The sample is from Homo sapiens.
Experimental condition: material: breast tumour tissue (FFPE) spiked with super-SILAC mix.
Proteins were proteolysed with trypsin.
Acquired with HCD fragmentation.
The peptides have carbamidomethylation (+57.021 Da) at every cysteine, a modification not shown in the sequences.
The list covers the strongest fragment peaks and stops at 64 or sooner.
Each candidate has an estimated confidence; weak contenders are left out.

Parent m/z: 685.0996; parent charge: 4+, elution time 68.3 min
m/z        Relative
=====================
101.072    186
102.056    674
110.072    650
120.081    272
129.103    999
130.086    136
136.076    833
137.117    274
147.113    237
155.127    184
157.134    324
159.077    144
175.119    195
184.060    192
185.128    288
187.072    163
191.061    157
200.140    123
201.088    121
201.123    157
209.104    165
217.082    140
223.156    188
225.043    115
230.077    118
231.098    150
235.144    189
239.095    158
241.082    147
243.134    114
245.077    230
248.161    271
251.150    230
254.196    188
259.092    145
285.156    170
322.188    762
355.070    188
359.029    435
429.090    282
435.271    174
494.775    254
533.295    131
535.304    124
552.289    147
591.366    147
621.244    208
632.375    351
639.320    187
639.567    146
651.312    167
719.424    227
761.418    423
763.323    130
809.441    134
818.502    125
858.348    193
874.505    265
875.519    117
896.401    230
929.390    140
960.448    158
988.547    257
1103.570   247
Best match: LAHLGVQVKGEDEEEN(deam)NLEVRETK
Probability: 98%
Other candidates: -
Molecular formula: C115H189N33O44 | Calculated monoisotopic mass: 2736.3566 Da | Cleavages seen: 14 of 23 | Protein: Dolichyl-diphosphooligosaccharide--protein glycosyltransferase subunit 1 (RPN1, P04843) | Species: Homo sapiens | Order taken from the database: L1-A2, G5-V6, G10-E15, V20-E22
Peak assignments: 147.113 y1, 248.161 y2, 632.375 y5, 761.418 y6, 874.505 y7, 988.547 y8, 494.775 y8²⁺, 1103.570 y9, 552.289 y9²⁺, 896.401 y15²⁺, 960.448 y16²⁺, 185.128 b2, 322.188 b3, 435.271 b4, 591.366 b6, 719.424 b7, 129.103 y1-H2O, 130.086 y1-NH3, 157.134 a2, 285.156 internal-GVQ, 101.072 imm(Q), 102.056 imm(E), 110.072 imm(H)